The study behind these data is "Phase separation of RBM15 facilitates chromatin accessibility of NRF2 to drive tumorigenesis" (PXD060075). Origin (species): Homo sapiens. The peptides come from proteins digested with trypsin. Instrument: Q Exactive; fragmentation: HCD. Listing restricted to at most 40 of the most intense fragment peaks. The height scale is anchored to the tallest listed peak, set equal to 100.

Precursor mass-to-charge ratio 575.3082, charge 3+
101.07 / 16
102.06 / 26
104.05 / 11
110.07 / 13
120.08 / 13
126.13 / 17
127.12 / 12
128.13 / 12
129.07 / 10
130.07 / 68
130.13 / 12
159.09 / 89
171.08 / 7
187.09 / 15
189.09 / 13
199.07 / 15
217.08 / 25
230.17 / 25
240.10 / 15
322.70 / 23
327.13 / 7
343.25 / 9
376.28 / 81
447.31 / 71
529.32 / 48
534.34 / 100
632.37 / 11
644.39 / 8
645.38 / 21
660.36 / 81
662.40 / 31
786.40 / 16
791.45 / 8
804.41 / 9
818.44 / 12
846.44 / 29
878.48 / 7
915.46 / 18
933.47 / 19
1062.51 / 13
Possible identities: none found
Observed mass: 1722.903 Da